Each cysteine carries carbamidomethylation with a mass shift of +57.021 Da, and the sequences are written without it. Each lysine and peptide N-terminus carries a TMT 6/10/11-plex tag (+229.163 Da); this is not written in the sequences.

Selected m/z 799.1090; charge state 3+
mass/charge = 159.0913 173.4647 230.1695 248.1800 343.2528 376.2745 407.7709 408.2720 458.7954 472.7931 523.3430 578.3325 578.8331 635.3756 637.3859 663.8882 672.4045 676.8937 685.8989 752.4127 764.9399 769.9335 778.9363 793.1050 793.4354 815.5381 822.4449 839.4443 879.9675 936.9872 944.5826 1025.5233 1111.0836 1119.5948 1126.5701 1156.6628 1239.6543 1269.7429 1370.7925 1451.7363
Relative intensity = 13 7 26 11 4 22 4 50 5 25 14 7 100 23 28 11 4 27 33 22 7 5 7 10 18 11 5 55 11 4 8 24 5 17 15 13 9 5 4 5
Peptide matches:
1) LKDEPDITWSDNFK, firm
Mods: only the fixed ones
Chemical formula: C101[13C]12H174N21[15N]3O32
Monoisotopic mass: 2394.3040 Da
Error: +0.5 ppm
Intensity explained: 88%
Bonds covered: 11 of 13
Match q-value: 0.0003
From protein: Protein kinase domain-containing protein (CTHT_0070670, G0SHN5)
Taxon: Chaetomium thermophilum
Observed mass: 2394.305 Da
Labelled peaks: 159.09 is W immonium, 230.17 is cleaved tag, 343.25 is b1, 376.27 is y1, 408.27 is b3^2+, 472.79 is b4^2+, 523.34 is y2, 578.83 is b6^2+, 635.38 is b7^2+, 637.39 is y3, 676.89 is b8-H2O^2+, 685.90 is b8^2+, 752.41 is y4, 769.93 is b9-H2O^2+, 778.94 is b9^2+, 793.11 is precursor-H2O^3+, 793.44 is precursor-NH3^3+, 815.54 is b3, 839.44 is y5, 879.97 is b11^2+, 936.99 is b12^2+, 944.58 is b4, 1025.52 is y6, 1126.57 is y7, 1156.66 is b6, 1239.65 is y8, 1269.74 is b7, 1370.79 is b8, 1451.74 is y10

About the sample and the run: Organism of origin: Thermochaetoides thermophila. Experimental condition: strain: CGMCC 3.17990; material: mycelium; medium: CCM medium; time: 3 days growth; temperature: 30, 50 and 55 °C mixed in one TMT set; fraction: 17. Protease: trypsin. Fragmentation: HCD; instrument: Q Exactive Plus.